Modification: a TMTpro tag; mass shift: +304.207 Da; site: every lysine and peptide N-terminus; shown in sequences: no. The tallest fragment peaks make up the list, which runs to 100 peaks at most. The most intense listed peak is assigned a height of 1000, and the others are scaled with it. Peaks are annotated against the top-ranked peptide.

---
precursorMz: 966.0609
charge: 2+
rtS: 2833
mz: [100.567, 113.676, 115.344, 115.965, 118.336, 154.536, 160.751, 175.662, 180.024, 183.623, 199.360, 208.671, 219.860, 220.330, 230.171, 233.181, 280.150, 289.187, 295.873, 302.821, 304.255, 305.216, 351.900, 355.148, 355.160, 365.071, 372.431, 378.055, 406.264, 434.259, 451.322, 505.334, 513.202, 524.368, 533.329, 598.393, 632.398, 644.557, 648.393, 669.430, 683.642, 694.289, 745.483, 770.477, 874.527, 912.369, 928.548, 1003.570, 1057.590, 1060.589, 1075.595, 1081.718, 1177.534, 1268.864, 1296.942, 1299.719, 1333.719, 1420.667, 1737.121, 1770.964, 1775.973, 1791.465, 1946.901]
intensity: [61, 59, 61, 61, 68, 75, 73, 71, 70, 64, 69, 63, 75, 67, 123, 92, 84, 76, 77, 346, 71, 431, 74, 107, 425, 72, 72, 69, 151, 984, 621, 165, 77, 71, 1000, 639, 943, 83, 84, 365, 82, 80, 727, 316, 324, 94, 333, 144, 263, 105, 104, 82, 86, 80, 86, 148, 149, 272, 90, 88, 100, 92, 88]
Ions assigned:
ion	m/z
y1 +K	451.322
y2 +F	598.393
y3 +A	669.430
y4 +T	770.477
y6 +GT	928.548
y7 +E	1057.590
y9 +LE	1299.719
b1 +E	434.259
b2 +V	533.329
b3 +V	632.398
b4 +L	745.483
b5 +E	874.527
b6 +E	1003.570
b7 +G	1060.589
b10 +TTA	1333.719
a1	406.264
a2	505.334
intact tag	305.216
Peptide: EVVLEEGTTAFK
Assignment confidence: near certain, 99%
Alternative assignments: n/a
Mods: only the fixed ones | Theoretical neutral mass: 1930.0908 Da | Matched intensity: 64% | Cleavages seen: 11 of 11 | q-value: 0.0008 | Taxon: Mus musculus | Neutral mass: 1930.107 Da | Stretches of unproven order: none

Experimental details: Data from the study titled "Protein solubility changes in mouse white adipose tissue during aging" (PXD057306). Organism: Mus musculus. Conditions of this sample: run type: fraction series; material: white adipose tissue; fraction: basic pH reverse phase fraction 26. Cleaved with trypsin. Precursors were fragmented using HCD; instrument: Q Exactive HF.